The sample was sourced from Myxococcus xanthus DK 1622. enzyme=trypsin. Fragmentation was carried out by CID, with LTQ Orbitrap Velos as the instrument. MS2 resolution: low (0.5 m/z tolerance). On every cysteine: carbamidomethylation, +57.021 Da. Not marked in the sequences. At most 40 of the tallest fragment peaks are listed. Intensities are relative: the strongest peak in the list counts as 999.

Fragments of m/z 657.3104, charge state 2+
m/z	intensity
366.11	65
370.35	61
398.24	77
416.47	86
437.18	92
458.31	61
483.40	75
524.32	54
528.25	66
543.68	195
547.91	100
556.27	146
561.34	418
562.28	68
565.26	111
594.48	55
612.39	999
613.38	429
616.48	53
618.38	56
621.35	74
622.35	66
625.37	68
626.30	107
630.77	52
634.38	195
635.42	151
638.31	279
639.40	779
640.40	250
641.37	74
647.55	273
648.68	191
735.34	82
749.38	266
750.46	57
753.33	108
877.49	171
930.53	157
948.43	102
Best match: AMYAQSTPSTTR (0.99)
Calculated monoisotopic mass: 1312.6082 Da | Intensity explained: 27% | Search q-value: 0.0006
Identified fragments:
m/z 366.11: b3
m/z 437.18: b4
m/z 556.27: y10 2+
m/z 561.34: y5
m/z 562.28: y5 isotope
m/z 565.26: b5
m/z 735.34: b7-H2O
m/z 749.38: y7
m/z 750.46: y7 isotope
m/z 753.33: b7
m/z 877.49: y8
m/z 930.53: y9-H2O
m/z 948.43: y9